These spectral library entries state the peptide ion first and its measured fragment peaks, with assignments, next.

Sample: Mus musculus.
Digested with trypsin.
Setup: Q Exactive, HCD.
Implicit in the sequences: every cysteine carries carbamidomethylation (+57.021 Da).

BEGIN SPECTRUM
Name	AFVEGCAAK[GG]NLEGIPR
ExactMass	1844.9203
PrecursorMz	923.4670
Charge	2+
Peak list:
175.12 72 <y1>
186.09 17
191.12 243 <a2>
201.12 22 <internal VE-CO>
219.11 525 <b2>
219.15 24
229.12 118 <internal VE>
255.15 64 <y2-NH3>
272.17 999 <y2>
273.16 27
286.14 26 <internal VEG>
303.17 18
309.12 22
318.18 202 <b3>
329.09 35 <internal EGC-H2O>
347.10 24 <internal EGC>
376.19 22 <internal FVE>
385.26 39 <y3>
400.13 63
442.28 408 <y4>
447.22 40 <b4>
449.26 84
471.17 25
476.25 22 <a5>
504.24 24 <b5>
571.32 243 <y5>
664.27 21 <b6>
671.86 24
684.40 118 <y6>
700.36 73 <y12++>
700.87 32
731.63 30
735.32 57 <b7>
755.88 28 <y13-H2O++>
757.39 24
764.88 30 <y13++>
769.43 26
798.45 359 <y7>
806.35 30 <b8>
814.41 120 <y14++>
866.44 128
870.09 35
1040.58 312 <y8>
1048.49 26 <b9>
1111.62 378 <y9>
1182.66 386 <y10>
1258.62 24
1342.69 199 <y11>
1343.68 37
1399.71 513 <y12>
1404.63 25
1511.73 30 <y13-NH3>
1528.75 401 <y13>
1574.76 64 <b14>
1627.81 94 <y14>
END SPECTRUM
Est. probability: 0.99